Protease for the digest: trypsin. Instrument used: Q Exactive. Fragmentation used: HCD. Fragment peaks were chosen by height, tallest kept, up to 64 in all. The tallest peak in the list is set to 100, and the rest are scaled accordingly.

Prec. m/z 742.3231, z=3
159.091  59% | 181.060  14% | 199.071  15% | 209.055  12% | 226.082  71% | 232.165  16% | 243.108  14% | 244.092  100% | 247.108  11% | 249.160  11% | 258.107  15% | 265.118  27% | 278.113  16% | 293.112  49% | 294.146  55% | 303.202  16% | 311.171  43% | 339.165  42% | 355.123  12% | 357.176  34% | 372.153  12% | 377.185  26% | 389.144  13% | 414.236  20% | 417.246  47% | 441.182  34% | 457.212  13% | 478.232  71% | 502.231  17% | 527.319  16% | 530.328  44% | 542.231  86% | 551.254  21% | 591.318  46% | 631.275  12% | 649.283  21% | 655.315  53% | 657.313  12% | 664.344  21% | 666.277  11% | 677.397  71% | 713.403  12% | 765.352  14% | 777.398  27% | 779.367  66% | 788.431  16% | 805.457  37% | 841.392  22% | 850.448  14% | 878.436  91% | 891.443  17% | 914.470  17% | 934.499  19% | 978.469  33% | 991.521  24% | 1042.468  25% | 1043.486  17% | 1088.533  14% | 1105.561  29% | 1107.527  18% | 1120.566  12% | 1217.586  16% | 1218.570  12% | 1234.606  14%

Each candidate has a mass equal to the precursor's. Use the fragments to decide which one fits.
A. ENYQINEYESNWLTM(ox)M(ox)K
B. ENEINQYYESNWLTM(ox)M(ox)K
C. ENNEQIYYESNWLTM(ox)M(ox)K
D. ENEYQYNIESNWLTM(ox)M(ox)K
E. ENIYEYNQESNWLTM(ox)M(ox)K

Answer: E (ENIYEYNQESNWLTM(ox)M(ox)K). Ion types: b and y; matched: 7 for A, 7 for B, 7 for C, 7 for D and 9 for E.

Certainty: 99%
Annotation: y2 at 294.146, y3 at 441.182, y4 at 542.231, y5 at 655.315, y6 at 841.392, y8 at 1042.468, b2 at 244.092, b3 at 357.176, b5 at 649.283, y3-CH4SO at 377.185, y4-CH4SO at 478.232, y5-CH4SO at 591.318, y6-CH4SO at 777.398, y7-CH4SO at 891.443, y8-CH4SO at 978.469, b2-H2O at 226.082, b3-H2O at 339.165, b4-H2O at 502.231, b5-H2O at 631.275, internal NQE at 372.153, Imm-W at 159.091